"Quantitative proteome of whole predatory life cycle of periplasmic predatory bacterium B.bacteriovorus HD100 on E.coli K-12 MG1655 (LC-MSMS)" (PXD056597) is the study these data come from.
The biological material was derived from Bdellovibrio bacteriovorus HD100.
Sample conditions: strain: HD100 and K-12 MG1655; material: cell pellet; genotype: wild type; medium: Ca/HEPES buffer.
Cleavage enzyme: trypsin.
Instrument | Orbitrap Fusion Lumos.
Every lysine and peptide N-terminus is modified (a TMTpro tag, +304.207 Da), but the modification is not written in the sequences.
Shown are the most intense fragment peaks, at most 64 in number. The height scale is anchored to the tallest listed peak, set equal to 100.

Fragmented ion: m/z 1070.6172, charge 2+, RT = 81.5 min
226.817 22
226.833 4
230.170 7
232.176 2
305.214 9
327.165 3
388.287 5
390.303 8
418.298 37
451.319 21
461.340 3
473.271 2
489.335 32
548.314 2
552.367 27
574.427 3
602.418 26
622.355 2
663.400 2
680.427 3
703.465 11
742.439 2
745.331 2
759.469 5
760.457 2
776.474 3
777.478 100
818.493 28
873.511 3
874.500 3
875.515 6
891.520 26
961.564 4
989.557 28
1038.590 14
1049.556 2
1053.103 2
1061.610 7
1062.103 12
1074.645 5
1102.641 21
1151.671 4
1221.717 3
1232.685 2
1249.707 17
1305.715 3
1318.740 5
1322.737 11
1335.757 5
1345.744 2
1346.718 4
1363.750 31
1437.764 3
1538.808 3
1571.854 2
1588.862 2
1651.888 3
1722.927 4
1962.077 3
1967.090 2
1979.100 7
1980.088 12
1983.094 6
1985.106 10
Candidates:
1. LALTDGNLFNPQTK (confident)
Modified residues: only the fixed ones
Elemental formula: C84[13C]14H160N20[15N]4O28
Theoretical neutral mass: 2139.2185 Da
Mass error: +0.6 ppm
Explained intensity: 84%
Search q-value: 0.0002
From protein: Uncharacterized protein (Bd2726, Q6MJP4)
Position in protein: 407-420
Organism: Bdellovibrio bacteriovorus
Peak identities: [(451.319, "y1"), (552.367, "y2"), (680.427, "y3"), (777.478, "y4"), (891.520, "y5"), (1038.590, "y6"), (1151.671, "y7"), (1322.737, "y9"), (1437.764, "y10"), (1538.808, "y11"), (1651.888, "y12"), (1722.927, "y13"), (418.298, "b1"), (489.335, "b2"), (602.418, "b3"), (703.465, "b4"), (818.493, "b5"), (875.515, "b6"), (989.557, "b7"), (1102.641, "b8"), (1249.707, "b9"), (1363.750, "b10"), (1588.862, "b12"), (663.400, "y3-NH3"), (759.469, "y4-H2O"), (760.457, "y4-NH3"), (873.511, "y5-H2O"), (874.500, "y5-NH3"), (1305.715, "y9-NH3"), (1232.685, "b9-NH3"), (1345.744, "b10-H2O"), (1346.718, "b10-NH3"), (390.303, "a1"), (461.340, "a2"), (574.427, "a3"), (961.564, "a7"), (1074.645, "a8"), (1221.717, "a9"), (1335.757, "a10"), (1061.610, "prec-H2O²⁺"), (1062.103, "prec-NH3²⁺"), (327.165, "PQT internal"), (305.214, "intact tag")]